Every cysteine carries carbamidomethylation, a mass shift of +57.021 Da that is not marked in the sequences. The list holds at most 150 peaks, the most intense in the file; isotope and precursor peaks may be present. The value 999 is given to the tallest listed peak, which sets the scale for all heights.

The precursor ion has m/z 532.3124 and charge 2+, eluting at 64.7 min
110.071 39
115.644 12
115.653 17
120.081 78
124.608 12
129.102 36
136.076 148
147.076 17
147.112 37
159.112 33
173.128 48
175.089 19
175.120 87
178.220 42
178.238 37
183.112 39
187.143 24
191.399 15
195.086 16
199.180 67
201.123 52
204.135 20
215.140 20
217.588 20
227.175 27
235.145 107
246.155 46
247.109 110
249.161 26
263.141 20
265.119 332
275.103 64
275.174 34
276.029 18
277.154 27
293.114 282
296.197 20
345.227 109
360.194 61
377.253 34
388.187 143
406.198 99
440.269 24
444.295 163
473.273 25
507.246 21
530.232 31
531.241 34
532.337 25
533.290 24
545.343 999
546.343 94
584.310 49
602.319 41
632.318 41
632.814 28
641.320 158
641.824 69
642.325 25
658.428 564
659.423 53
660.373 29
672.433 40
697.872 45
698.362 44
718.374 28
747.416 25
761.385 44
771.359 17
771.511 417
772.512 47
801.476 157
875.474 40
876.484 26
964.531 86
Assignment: EYLITVVAR, high, 99%
Monoisotopic mass: 1062.6073 Da | Mass error: +2.7 ppm | Share of listed intensity explained: 66% | Measured neutral mass: 1062.610 Da | Stretches of unproven order: E1-Y2
Annotated peaks:
imm(Y)	136.076
int. TV-CO	173.128
y1	175.120
int. TV-H2O	183.112
int. LI-CO	199.180
int. TV	201.123
int. IT	215.140
int. LI	227.175
y2	246.155
int. YL-CO	249.161
a2	265.119
b2-H2O	275.103
int. YL	277.154
b2	293.114
y3	345.227
y7-H2O²⁺	377.253
b3-H2O	388.187
b3	406.198
y4	444.295
y5	545.343
y5 iso1	546.343
b5-H2O	602.319
y6	658.428
y7	771.511
y7 iso1	772.512

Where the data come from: The digestion used trypsin. The mass spectrometer used was Orbitrap Fusion Lumos, with HCD as the fragmentation method.